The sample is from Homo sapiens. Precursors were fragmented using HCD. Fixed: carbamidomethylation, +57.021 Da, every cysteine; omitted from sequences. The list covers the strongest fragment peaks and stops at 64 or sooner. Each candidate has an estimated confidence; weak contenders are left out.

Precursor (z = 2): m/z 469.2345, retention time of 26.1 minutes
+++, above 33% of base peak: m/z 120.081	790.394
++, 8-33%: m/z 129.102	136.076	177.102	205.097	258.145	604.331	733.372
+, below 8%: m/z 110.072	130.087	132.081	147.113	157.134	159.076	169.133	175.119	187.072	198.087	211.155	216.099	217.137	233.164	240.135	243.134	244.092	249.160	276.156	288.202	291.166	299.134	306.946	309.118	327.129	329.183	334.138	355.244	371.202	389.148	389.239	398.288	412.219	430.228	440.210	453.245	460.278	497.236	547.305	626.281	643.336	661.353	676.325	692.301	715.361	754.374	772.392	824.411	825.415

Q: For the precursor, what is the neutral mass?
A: It comes to 936.454 Da, via (m/z − 1.00728) × 2.

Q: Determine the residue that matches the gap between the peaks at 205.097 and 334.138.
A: The residue matching the gap of 129.041 is glutamate (E), residue mass 129.043.

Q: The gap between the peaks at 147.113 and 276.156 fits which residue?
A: The gap amounts to 129.043; the matching residue is glutamate (E) at residue mass 129.043.

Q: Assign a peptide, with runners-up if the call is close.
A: FGEGSALEK
Confidence: high, 99%
Alternatives: nothing close

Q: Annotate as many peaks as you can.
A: 120.081 is imm(F) | 790.394 is y8 | 604.331 is y6 | 205.097 is b2 | 177.102 is a2 | 733.372 is y7 | 129.102 is y1-H2O | 258.145 is y2-H2O | 147.113 is y1 | 276.156 is y2 | 389.239 is y3 | 715.361 is y7-H2O | 130.087 is y1-NH3 | 187.072 is internal GE | 460.278 is y4 | 547.305 is y5 | 772.392 is y8-H2O | 244.092 is internal GEG | 334.138 is b3 | 198.087 is internal GSA-H2O | 329.183 is internal GSAL | 159.076 is internal SA | 216.099 is internal GSA | 243.134 is internal LE

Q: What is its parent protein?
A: Zinc-regulated GTPase metalloprotein activator 1A (ZNG1A, Q9BRT8), residues 78 to 86 (other genes whose proteins hold it: 1).